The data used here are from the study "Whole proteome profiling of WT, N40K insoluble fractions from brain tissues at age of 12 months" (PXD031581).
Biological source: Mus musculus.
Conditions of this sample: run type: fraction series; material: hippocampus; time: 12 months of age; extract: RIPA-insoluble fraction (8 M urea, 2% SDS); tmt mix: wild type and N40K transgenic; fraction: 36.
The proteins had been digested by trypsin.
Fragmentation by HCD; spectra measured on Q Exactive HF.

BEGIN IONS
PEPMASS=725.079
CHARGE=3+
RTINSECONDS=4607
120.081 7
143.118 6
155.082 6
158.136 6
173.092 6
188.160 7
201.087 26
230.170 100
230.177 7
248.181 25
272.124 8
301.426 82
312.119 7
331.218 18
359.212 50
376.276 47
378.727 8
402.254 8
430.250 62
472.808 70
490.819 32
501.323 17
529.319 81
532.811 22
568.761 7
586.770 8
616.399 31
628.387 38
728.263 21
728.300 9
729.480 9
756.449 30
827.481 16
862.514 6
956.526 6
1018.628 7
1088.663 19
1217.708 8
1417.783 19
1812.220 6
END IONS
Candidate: [TMT6plex]-EAVVQAEEAAAEITRK[TMT6plex]
Assignment confidence: near certain
Modified residues: a TMT 6/10/11-plex tag on the N-terminus and a TMT 6/10/11-plex tag on K16
Formula: C88[13C]8H163N23[15N]2O31
Calculated mass: 2172.2156 Da
Bonds covered: 9 of 15
From protein: Nucleolar protein 56 (Nop56, Q9D6Z1)
Precursor neutral mass: 2172.215 Da
Peaks accounted for:
m/z 376.28: y1
m/z 1088.66: y8
m/z 1217.71: y9
m/z 1417.78: y11
m/z 359.21: b1
m/z 430.25: b2
m/z 529.32: b3
m/z 628.39: b4
m/z 756.45: b5
m/z 827.48: b6
m/z 956.53: b7
m/z 616.40: y3-17
m/z 729.48: y4-17
m/z 331.22: a1
m/z 402.25: a2
m/z 501.32: a3
m/z 173.09: int(AE-28)
m/z 201.09: int(AE)
m/z 272.12: int(EAA)
m/z 230.17: intact tag